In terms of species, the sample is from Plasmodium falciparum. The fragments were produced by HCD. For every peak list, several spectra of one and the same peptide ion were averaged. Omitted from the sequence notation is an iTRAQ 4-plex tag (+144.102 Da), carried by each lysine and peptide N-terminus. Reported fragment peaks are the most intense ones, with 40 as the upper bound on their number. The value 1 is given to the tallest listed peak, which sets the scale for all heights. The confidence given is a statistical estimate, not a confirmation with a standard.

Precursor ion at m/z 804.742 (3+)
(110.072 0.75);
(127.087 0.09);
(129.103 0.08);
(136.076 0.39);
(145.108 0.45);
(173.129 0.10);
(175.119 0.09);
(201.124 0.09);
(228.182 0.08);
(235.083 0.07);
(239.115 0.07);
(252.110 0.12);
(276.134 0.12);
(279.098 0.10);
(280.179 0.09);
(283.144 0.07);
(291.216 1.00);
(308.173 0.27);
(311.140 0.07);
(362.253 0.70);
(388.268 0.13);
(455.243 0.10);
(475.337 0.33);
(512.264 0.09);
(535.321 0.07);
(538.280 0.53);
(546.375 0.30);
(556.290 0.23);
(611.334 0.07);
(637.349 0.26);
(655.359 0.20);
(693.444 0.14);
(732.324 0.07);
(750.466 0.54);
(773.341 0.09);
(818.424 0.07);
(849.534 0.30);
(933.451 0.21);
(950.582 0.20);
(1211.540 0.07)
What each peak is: imm H 110.072, imm Y 136.076, cleaved tag 145.108, int. TV-CO 173.129, int. TV 201.124, int. HT 239.115, int. NH 252.110, int. GFA 276.134, int. YD 279.098, a1 280.179, y1 291.216, b1 308.173, y2 362.253, b2 455.243, y3 475.337, y9-H2O 2+ 535.321, b3-H2O 538.280, y4 546.375, b3 556.290, b4-H2O 637.349, b4 655.359, y5 693.444, y6 750.466, b11-H2O 2+ 773.341, b5 818.424, y7 849.534, b6 933.451, y8 950.582, b8 1211.540
Hits: {"YFTVYDYDNHTVGFALAK": "99%"}
Formula: C109[13C]6H162N24[15N]2O31
Explained intensity: 90%
Source protein: Plasmepsin III (PMIII, Q8IM15)
Residues the ladder does not order: Y7-D8, N9-H10